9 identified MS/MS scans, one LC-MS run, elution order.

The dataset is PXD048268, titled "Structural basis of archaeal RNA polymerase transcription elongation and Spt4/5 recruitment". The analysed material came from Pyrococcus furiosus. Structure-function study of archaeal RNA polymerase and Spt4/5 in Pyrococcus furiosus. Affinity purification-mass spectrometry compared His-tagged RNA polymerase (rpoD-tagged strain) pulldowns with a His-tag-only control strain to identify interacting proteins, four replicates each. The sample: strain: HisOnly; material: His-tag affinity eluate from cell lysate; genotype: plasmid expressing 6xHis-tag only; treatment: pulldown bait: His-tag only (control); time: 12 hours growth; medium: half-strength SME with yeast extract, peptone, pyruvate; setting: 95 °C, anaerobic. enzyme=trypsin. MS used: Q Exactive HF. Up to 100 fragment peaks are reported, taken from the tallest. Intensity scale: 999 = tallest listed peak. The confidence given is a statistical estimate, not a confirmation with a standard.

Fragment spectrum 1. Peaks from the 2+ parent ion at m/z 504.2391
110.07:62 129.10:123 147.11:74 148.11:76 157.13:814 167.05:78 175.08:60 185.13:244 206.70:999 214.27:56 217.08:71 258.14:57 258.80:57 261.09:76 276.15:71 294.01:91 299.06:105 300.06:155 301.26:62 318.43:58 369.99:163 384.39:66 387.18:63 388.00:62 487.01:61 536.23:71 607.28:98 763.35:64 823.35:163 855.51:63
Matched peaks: y(1) at 147.11; y(2) at 276.15; y(4) at 536.23; y(5) at 607.28; y(7) at 823.35; b(2) at 185.13; y(1)-H2O at 129.10; y(2)-H2O at 258.14; y(3)-H2O at 387.18; a(2) at 157.13
Proposed peptide: ALSEAMEEK
Match probability: 99%

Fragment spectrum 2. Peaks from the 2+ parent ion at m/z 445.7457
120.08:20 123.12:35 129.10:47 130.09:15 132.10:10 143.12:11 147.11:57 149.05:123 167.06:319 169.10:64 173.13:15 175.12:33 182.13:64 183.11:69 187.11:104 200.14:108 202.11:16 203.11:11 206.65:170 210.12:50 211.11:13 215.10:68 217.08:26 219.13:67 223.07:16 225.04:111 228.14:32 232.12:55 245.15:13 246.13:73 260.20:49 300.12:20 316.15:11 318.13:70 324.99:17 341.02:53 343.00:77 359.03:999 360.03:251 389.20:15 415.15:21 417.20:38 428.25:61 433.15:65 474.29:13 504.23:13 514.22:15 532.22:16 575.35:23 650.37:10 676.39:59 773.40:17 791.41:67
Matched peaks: y(1) at 147.11; y(2) at 260.20; y(4) at 474.29; y(5) at 575.35; y(6) at 676.39; y(7) at 791.41; b(2) at 215.10; b(3) at 316.15; b(4) at 417.20; b(5) at 532.22; y(1)-H2O at 129.10; y(1)-NH3 at 130.09; y(7)-H2O at 773.40; b(5)-H2O at 514.22; a(2) at 187.11; a(4) at 389.20; a(5) at 504.23
Proposed peptide: VDTTDVLK
Match probability: 90%

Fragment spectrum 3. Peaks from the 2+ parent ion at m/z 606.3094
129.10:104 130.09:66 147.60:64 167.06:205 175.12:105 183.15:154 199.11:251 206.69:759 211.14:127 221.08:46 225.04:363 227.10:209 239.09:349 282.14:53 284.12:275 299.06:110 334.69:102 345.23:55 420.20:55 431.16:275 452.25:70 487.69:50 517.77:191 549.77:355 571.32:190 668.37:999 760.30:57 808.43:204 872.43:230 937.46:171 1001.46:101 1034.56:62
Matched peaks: y(1) at 175.12; y(3) at 345.23; y(5) at 571.32; y(6) at 668.37; y(6)++ at 334.69; y(8) at 872.43; y(9) at 1001.46; y(10)++ at 549.77; b(2) at 211.14; y(8)-CH4SO at 808.43; y(10)-CH4SO++ at 517.77; a(2) at 183.15; int. PEG at 284.12; int. PEGM(ox) at 431.16
Proposed peptide: LPEGM(ox)PPEVAR
Match probability: 99%

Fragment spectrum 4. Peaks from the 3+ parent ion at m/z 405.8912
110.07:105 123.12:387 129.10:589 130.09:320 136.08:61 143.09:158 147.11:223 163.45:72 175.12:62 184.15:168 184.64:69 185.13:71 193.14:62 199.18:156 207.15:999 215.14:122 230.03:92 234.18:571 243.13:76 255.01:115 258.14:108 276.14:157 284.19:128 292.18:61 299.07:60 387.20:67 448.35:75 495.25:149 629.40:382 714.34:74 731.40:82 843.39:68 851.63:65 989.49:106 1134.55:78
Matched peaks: y(1) at 147.11; y(6) at 731.40; y(8) at 989.49; y(8)++ at 495.25; y(1)-H2O at 129.10; y(1)-NH3 at 130.09; y(2)-H2O at 258.14; a(2) at 199.18
Proposed peptide: ILEELRGEEK
Match probability: 90%

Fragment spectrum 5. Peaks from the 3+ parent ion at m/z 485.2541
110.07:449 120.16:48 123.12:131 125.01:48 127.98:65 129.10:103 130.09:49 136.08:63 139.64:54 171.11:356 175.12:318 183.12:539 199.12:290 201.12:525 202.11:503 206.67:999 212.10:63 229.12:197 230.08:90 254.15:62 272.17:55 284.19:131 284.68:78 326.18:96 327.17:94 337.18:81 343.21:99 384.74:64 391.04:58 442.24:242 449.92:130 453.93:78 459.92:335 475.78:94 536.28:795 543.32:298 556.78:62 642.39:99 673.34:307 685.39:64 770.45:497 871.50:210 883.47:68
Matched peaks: y(1) at 175.12; y(4) at 536.28; y(5) at 673.34; y(5)++ at 337.18; y(7) at 883.47; y(7)++ at 442.24; y(9)++ at 556.78; b(2) at 229.12; a(2) at 201.12; imm H at 110.07; imm Y at 136.08
Proposed peptide: EVIDNPLHPYTR
Match probability: 99%

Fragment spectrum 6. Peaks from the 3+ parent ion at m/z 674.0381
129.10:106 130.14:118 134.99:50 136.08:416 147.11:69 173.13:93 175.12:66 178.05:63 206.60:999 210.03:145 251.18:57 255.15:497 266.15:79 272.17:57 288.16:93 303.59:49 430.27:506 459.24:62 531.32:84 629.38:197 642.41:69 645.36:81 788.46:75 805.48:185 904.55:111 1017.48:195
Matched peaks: y(1) at 147.11; y(4) at 430.27; y(5) at 531.32; y(6) at 645.36; y(9) at 1017.48; b(6) at 642.41; b(7) at 805.48; b(8) at 904.55; y(1)-H2O at 129.10; b(7)-NH3 at 788.46; imm Y at 136.08
Proposed peptide: KVITVTYVVDEQNTPSVK
Match probability: 90%

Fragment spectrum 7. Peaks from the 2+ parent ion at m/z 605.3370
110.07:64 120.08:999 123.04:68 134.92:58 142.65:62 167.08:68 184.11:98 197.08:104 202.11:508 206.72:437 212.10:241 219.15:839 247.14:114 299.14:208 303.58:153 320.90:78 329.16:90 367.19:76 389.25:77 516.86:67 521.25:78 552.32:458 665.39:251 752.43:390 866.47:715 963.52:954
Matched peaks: y(3) at 389.25; y(4) at 552.32; y(5) at 665.39; y(6) at 752.43; y(7) at 866.47; y(8) at 963.52; b(2) at 247.14; a(2) at 219.15; int. PN-CO at 184.11; int. PN at 212.10; int. PNS at 299.14; imm F at 120.08
Proposed peptide: VFPNSLYLTR
Match probability: 99%

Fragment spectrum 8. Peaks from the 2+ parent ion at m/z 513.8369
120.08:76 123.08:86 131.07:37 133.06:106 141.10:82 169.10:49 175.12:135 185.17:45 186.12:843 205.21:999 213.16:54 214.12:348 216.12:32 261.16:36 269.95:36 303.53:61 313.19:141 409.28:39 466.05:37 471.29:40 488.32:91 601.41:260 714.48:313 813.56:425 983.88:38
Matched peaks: y(1) at 175.12; y(4) at 488.32; y(5) at 601.41; y(6) at 714.48; y(7) at 813.56; b(2) at 214.12; b(3) at 313.19; y(4)-NH3 at 471.29; a(2) at 186.12; int. VI-CO at 185.17; int. VI at 213.16
Proposed peptide: NVVIITVLR
Match probability: 99%

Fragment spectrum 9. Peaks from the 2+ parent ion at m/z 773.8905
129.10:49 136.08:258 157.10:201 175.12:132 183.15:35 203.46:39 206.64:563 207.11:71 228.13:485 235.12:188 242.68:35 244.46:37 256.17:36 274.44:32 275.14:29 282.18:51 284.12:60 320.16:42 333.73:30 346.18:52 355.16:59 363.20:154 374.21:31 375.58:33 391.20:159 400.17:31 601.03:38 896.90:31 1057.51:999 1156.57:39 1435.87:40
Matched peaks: y(1) at 175.12; y(9) at 1057.51; y(10) at 1156.57; b(2) at 157.10; b(3) at 228.13; b(4) at 391.20; a(2) at 129.10; a(4) at 363.20; int. PGE at 284.12; int. PGEA at 355.16; imm Y at 136.08
Proposed peptide: GVAYVPGEAFFAYR
Match probability: 90%